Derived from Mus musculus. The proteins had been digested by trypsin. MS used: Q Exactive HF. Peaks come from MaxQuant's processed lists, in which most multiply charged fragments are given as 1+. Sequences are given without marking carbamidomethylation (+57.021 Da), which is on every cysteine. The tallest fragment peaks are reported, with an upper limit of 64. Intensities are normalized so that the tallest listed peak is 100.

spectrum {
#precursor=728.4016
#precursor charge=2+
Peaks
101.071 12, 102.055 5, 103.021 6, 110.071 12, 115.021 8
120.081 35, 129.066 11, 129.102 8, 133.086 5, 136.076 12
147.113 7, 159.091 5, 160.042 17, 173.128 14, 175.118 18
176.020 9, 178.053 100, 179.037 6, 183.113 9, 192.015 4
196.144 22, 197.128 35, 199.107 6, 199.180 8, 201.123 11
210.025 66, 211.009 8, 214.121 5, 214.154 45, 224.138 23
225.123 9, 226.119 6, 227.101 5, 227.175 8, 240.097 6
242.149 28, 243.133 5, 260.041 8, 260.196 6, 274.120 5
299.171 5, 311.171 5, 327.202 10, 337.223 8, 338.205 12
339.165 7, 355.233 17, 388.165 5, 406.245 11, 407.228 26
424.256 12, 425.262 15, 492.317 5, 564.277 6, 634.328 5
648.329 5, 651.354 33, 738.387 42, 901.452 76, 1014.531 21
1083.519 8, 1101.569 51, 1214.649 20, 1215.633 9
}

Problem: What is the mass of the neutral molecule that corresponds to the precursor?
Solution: 1454.789 Da; that is (m/z − 1.00728) times 2.

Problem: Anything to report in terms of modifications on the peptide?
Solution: None.

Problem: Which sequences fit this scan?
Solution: QLLSIYSPEHIR
Estimated confidence: very high, 99%
Runners-up: none

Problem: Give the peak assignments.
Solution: 175.118 [y1+]; 425.262 [y3+]; 651.354 [y5+]; 738.387 [y6+]; 901.452 [y7+]; 1014.531 [y8+]; 1101.569 [y9+]; 1214.649 [y10+]; 242.149 [b2+]; 355.233 [b3+]; 634.328 [y5-NH3+]; 224.138 [b2-H2O+]; 225.123 [b2-NH3+]; 337.223 [b3-H2O+]; 338.205 [b3-NH3+]; 424.256 [b4-H2O+]; 101.071 [a1+]; 214.154 [a2+]; 173.128 [internal LS-CO]; 183.113 [internal LS-H2O]; 199.107 [internal PE-CO]; 199.180 [internal LL-CO]; 201.123 [internal LS]; 227.101 [internal PE]; 227.175 [internal LL]; 102.055 [imm E]; 110.071 [imm H]; 136.076 [imm Y]